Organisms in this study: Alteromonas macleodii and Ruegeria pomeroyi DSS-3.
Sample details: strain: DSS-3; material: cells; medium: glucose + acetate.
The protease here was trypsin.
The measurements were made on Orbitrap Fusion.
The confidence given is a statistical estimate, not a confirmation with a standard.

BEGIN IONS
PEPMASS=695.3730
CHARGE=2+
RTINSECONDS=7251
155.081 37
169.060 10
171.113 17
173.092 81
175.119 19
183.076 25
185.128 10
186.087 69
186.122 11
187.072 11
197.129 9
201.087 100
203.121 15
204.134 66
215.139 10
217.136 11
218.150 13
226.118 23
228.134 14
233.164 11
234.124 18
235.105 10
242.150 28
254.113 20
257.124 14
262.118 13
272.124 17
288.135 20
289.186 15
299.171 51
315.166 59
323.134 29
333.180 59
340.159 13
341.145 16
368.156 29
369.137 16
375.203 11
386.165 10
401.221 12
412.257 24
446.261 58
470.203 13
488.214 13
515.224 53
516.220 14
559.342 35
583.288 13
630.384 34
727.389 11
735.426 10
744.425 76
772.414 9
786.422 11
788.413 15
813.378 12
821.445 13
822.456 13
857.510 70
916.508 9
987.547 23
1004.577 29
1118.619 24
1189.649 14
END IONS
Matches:
* EAANFLNALIEGK [confident, 99%]
Modified residues: none | Chemical formula: C62H100N16O20 | Error: +1.1 ppm | Intensity explained: 71% | From protein: Heat-inducible transcription repressor HrcA (hrcA, Q5LWF5) | Residues: 184-196 | Measured neutral mass: 1388.731 Da | Residues the ladder does not order: E1-A2, G12-K13
Annotated peaks:
204.13 y2
333.18 y3
446.26 y4
559.34 y5
630.38 y6
744.43 y7
857.51 y8
1004.58 y9
1118.62 y10
1189.65 y11
201.09 b2
272.12 b3
386.17 b4
186.12 y2-H2O
315.17 y3-H2O
987.55 y9-NH3
183.08 b2-H2O
254.11 b3-H2O
368.16 b4-H2O
369.14 b4-NH3
515.22 b5-H2O
173.09 a2
169.06 int. EG-H2O
185.13 int. AL
186.09 int. AN
187.07 int. EG
228.13 int. LN
234.12 int. NF-CO
257.12 int. AAN
262.12 int. NF
299.17 int. LNA
375.20 int. NFL
412.26 int. LNAL